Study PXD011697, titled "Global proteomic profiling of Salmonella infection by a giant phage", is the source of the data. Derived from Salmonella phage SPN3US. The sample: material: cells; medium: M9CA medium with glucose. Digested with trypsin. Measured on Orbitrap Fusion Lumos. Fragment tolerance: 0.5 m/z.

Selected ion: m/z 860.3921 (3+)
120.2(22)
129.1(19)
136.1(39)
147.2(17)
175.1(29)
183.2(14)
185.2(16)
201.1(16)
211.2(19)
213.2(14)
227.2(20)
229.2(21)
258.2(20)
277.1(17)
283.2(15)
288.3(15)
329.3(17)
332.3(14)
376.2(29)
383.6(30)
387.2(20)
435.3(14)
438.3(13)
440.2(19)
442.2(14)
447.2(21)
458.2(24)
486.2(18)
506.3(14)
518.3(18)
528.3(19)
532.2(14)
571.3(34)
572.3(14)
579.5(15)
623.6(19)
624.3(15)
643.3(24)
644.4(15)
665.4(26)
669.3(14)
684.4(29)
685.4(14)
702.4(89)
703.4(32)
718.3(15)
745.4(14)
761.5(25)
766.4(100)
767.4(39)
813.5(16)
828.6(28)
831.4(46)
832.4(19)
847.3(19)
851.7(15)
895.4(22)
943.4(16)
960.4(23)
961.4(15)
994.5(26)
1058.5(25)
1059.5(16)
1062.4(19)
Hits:
1. IPAC(+57.02)ELFETNAQM(+15.99)YEPYAM(+15.99)IR (confident)
Molecular formula: C113H171N27O36S3 | Monoisotopic mass: 2578.1542 Da | Bonds covered: 14 of 20 | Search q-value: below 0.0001
Matched peaks: 175.1 -> y1; 288.3 -> y2; 435.3 -> y3; 506.3 -> y4; 669.3 -> y5; 766.4 -> y6; 383.6 -> y6^2+; 895.4 -> y7; 1058.5 -> y8; 211.2 -> b2; 442.2 -> b4; 571.3 -> b5; 684.4 -> b6; 831.4 -> b7; 960.4 -> b8; 761.5 -> b13^2+; 183.2 -> a2; 120.2 -> immonium F; 136.1 -> immonium Y; 572.3 -> b5 iso1; 685.4 -> b6 iso1; 767.4 -> y6 iso1; 832.4 -> b7 iso1; 961.4 -> b8 iso1; 1059.5 -> y8 iso1